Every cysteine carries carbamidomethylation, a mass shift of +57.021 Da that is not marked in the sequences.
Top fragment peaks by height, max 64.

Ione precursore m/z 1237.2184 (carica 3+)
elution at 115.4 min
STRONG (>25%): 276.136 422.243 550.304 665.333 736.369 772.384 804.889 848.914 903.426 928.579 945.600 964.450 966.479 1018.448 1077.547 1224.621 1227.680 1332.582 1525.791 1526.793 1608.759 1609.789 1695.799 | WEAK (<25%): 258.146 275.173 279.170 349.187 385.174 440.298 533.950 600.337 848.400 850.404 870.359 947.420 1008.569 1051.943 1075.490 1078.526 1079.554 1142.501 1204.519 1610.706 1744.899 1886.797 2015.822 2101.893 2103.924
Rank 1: LRGLCGDMN[+0.9840]GEQYDEFQSPTGEFLNNADQFQK (0.99)
Modified residues: deamidation on N9; Chemical formula: C158H233N43O57S2; Precursor mass error: +6.4 ppm; Matched intensity: 64%; Bonds covered: 21 of 31; Protein match: Vitellogenin (NEMVEDRAFT_v1g205229, A7S177); Organism: Nematostella vectensis; Measured neutral mass: 3708.633 Da; Residues whose order the peaks leave open: L1-L4, G6-D7, Y13-E15, P19-E22, Q31-K32
Annotated peaks: 1608.759 (y(14)) | 804.889 (y(14)++) | 964.450 (y(8)) | 1695.799 (y(15)) | 903.426 (b(8)) | 1224.621 (y(10)) | 422.243 (y(3)) | 772.384 (b(7)) | 550.304 (y(4)) | 1018.448 (b(9)) | 1077.547 (y(9)) | 665.333 (y(5)) | 1332.582 (b(12)) | 276.136 (int. FQ) | 736.369 (y(6)) | 870.359 (b(15)++) | 258.146 (y(2)-NH3) | 850.404 (y(7)) | 1204.519 (b(11)) | 848.400 (y(15)++) | 385.174 (int. PTGE) | 1886.797 (b(16)) | 2101.893 (b(18)) | 600.337 (b(5)) | 1075.490 (b(10)) | 440.298 (b(4)) | 947.420 (y(8)-NH3) | 275.173 (y(2))

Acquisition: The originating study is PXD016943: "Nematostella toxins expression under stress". In terms of species, the sample is from Nematostella vectensis. Conditions of this sample: material: whole polyps (3 females pooled); strain: North Carolina population; treatment: control (20 °C, normal conditions). Proteins were cut into peptides with trypsin. Spectra were acquired by HCD fragmentation; the instrument was Q Exactive.